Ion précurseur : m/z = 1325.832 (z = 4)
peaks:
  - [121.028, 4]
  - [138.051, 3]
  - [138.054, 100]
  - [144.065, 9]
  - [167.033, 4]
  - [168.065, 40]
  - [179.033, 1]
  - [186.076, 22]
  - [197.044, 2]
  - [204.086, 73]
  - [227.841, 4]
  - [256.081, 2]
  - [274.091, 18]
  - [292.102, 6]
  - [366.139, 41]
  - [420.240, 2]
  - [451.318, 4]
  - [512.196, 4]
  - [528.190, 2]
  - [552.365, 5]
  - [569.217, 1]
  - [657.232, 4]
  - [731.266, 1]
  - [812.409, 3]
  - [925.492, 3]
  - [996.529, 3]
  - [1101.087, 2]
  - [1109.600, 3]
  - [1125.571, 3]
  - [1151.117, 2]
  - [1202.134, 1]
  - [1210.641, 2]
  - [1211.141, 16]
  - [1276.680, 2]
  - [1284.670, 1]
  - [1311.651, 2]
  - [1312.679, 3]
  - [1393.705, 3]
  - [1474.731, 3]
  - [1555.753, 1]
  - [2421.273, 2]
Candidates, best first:
  [TMTpro]-DASSFLAEWQN[Glycan:HexNAc6Hex7Fuc1NeuAc2]ITK[TMTpro] selected as M+1: very likely
Formula: C206[13C]14H350N28[15N]4O115 | Explained intensity: 92% | Order not shown by the fragments: A2-F5, Q10-I12
Identified fragments: [(138.054, "oxonium HexNAc fragment"), (144.065, "oxonium HexNAc fragment"), (168.065, "oxonium HexNAc-2H2O"), (186.076, "oxonium HexNAc-H2O"), (204.086, "oxonium HexNAc"), (274.091, "oxonium NeuAc-H2O"), (292.102, "oxonium NeuAc"), (366.139, "oxonium HexHexNAc"), (420.240, "b(1)"), (451.318, "y(1)"), (512.196, "oxonium HexHexNAcFuc"), (528.190, "oxonium Hex2HexNAc"), (552.365, "y(2)"), (657.232, "oxonium HexHexNAcNeuAc"), (812.409, "b(5)"), (925.492, "b(6)"), (996.529, "b(7)"), (1109.600, "Y0^2"), (1125.571, "b(8)"), (1211.141, "Y1^2"), (1276.680, "y(8)-NH3"), (1311.651, "b(9)"), (1312.679, "Y2^2"), (1393.705, "Y3^2"), (1474.731, "Y4^2"), (1555.753, "Y5^2"), (2421.273, "Y1")]

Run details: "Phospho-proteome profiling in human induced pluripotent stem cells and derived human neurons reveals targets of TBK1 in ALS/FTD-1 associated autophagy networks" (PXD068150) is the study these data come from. Organism of origin: Homo sapiens. The sample was digested using trypsin. Fragmentation type: HCD.